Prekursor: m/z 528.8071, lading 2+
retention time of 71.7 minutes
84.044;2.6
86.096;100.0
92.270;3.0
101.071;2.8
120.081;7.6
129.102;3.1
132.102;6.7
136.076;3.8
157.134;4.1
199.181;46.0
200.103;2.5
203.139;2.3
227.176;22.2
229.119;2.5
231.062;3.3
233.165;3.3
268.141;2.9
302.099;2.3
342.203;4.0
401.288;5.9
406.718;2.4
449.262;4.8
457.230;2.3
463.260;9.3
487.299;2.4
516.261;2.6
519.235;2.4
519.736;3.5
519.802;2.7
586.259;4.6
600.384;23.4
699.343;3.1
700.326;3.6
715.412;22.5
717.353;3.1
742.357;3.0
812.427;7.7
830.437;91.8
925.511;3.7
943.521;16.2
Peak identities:
mz,ion
132.10,y1 +L
401.29,y3 +RL
600.38,y5 +AQ
715.41,y6 +D
830.44,y7 +D
943.52,y8 +L
227.18,b2 +LL
342.20,b3 +D
457.23,b4 +D
812.43,b7 +AQR
406.72,b7++
925.51,b8 +L
463.26,b8++
199.18,a2
519.80,parent-H2O++
200.10,int. AQ
229.12,int. LD
231.06,int. DD
302.10,int. DDA
84.04,immonium Q-NH3
86.10,immonium L/I
101.07,immonium Q
Likeliest peptide: LLDDAQRLL - very strong, 99%
Modifications: none
Theoretical neutral mass: 1055.5975 Da
Backbone bonds with an ion: 7 of 8
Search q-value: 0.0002
Neutral mass: 1055.600 Da
Residues whose order the peaks leave open: A5-Q6

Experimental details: Organism(s): Homo sapiens. The sample: run type: fraction series; strain: SK-N-MC expressing HLA-A*02:01; material: cells; health: Ewing sarcoma; treatment: interferon gamma; dose: 100 IU/mL; time: 24 h; extract: HLA class I peptides (bb7.2 immunoprecipitation); fraction: 3. No protease was added before measurement. The instrument was Orbitrap Fusion, and the fragmentation method was HCD.